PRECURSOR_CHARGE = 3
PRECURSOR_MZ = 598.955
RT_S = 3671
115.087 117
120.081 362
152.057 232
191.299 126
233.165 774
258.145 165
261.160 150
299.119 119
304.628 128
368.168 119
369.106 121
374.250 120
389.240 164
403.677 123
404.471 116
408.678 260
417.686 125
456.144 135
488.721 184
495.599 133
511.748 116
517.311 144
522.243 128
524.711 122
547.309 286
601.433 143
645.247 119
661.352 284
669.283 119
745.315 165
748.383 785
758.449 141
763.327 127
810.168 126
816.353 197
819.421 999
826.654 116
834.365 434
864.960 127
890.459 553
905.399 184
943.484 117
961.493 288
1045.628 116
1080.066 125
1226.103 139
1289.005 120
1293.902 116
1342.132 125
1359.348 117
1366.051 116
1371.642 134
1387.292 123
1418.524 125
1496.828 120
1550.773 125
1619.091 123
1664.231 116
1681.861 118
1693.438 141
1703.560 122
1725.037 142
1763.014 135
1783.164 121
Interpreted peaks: y3 389.240 | y5 547.309 | y6 661.352 | y7 748.383 | y8 819.421 | y9 890.459 | y10 961.493 | b2 261.160 | b8 763.327 | b9 834.365 | b10 905.399 | y2-H2O 258.145 | y10-H2O 943.484 | b8-H2O 745.315 | b9-H2O 816.353 | a2 233.165 | immonium F 120.081
Best match: FLGGGDDTAAAASNGTLEK (secure)
Calculated monoisotopic mass: 1793.8432 Da | Bond coverage: 9 of 18 | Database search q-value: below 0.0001 | Organism: Chlamydomonas reinhardtii | Neutral mass: 1793.843 Da | Order taken from the database: F1-L2, G3-T8, G15-T16, L17-K19

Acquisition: Sample origin: Chlamydomonas reinhardtii. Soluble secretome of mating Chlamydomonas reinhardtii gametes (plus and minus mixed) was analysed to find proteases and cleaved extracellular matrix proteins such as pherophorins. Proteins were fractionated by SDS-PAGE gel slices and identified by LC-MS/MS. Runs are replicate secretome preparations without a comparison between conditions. The sample: material: soluble secretome of mating gametes; extract: SDS-PAGE gel slice, tryptic digest. Proteolysis: trypsin. Acquisition instrument: Orbitrap Fusion.